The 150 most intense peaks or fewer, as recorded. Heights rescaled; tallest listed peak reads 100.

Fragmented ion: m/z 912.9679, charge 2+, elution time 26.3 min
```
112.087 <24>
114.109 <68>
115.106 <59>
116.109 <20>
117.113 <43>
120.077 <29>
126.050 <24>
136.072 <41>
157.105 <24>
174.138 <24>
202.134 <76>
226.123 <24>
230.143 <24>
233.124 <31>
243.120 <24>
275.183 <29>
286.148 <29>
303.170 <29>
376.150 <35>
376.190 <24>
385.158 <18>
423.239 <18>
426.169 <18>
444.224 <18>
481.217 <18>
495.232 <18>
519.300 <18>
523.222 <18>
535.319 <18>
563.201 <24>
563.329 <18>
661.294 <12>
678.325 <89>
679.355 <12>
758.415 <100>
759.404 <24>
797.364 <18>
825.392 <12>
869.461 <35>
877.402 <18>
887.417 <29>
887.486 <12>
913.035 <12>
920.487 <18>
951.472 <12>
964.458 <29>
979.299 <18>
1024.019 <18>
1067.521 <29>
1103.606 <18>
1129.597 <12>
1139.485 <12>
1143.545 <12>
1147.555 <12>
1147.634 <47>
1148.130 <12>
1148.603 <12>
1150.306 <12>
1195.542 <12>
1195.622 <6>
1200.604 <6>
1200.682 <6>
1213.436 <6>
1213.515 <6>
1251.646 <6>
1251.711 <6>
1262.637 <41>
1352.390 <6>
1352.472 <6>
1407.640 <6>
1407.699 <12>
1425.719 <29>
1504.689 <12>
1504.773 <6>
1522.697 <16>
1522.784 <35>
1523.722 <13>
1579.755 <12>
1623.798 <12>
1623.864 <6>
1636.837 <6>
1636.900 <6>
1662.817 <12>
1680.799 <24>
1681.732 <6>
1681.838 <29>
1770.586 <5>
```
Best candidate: (+144.10)-GTPYDFLEPQTIGSR (99%)
PTMs: an iTRAQ 4-plex tag on the N-terminus; Calculated mass: 1823.9176 Da; Precursor mass error: +2.0 ppm; Cleavages seen: 8 of 14; Protein's organism: Corchorus olitorius
Fragment ions:
mz,ion
758.42,y7
887.49,y8
444.22,y8^2
1147.63,y10
1262.64,y11
1425.72,y12
1522.78,y13
1623.80,y14
202.13,b1
303.17,b2
678.33,b5
825.39,b6
1067.52,b8
869.46,y8-H2O
1129.60,y10-H2O
1407.70,y12-H2O
1504.77,y13-H2O
920.49,b7-H2O
174.14,a1
275.18,a2
226.12,int(PQ)
376.15,int(PYD)
376.19,int(DFL)
426.17,int(YDF)
523.22,int(PYDF)
112.09,imm(R-NH3)
114.11,reporter ion
115.11,reporter ion
116.11,reporter ion
117.11,reporter ion

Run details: Material from Corchorus olitorius was analysed. Conditions of this sample: run type: fraction series; material: seedling extracellular matrix; extract: CaCl2-extracted cell wall proteins; itraq mix: uninfected control (114), Macrophomina phaseolina infected 24 h (115), 48 h (116), 96 h (117); fraction: SCX fraction 5. The digest was prepared with trypsin. The mass spectrometer was TripleTOF 6600.